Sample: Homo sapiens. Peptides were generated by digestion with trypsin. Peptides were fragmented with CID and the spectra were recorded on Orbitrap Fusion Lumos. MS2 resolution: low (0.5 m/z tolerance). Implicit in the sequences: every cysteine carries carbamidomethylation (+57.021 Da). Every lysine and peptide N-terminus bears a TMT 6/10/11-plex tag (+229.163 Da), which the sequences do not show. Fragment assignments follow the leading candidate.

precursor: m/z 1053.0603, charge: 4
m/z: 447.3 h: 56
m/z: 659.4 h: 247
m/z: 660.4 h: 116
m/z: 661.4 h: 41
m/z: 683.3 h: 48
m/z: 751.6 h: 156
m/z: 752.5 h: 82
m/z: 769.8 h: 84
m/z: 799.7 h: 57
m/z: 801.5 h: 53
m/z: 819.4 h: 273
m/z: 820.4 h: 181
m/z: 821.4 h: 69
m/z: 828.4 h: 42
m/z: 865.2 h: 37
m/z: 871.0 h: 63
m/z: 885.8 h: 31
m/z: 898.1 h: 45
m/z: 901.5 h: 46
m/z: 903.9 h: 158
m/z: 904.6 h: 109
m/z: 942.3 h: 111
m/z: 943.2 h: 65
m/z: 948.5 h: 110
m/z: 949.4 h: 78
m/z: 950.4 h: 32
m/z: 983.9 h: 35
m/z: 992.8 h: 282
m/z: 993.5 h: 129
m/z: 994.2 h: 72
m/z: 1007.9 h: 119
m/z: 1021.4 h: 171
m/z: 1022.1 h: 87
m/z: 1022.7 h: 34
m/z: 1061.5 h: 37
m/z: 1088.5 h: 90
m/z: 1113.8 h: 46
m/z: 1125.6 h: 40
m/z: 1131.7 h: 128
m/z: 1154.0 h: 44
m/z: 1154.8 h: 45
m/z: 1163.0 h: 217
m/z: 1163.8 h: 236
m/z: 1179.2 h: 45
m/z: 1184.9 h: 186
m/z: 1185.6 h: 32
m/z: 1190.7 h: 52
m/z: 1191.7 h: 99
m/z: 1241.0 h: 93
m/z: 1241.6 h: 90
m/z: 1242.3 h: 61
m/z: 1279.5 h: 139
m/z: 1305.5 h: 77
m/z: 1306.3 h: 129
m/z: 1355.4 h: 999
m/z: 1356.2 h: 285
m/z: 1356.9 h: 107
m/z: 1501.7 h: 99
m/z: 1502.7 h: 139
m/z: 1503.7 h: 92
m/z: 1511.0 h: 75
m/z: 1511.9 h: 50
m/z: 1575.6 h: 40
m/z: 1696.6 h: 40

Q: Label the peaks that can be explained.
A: 447.3 [y2+ +AK]; 659.4 [y4+ +PD]; 819.4 [y5+ +C]; 948.5 [y6+ +E]; 1061.5 [y7+ +L]; 1190.7 [y8+ +E]; 1501.7 [y11+ +PDV]; 751.6 [y11++]; 901.5 [b7+]; 799.7 [b11++]; 942.3 [b14++ +GDL]; 1021.4 [b16++ +TG]; 1163.0 [b19++ +PSV]; 1241.0 [b21++ +GV]; 1305.5 [b22++ +E]; 992.8 [b15++ or y16++]; 660.4 [y4+ iso1]; 820.4 [y5+ iso1]; 949.4 [y6+ iso1]

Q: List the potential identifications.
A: GDVDVSVPKLEGDLTGPSVGVEVPDVELECPDAK
Estimated probability: 99%
Alternatives: n/a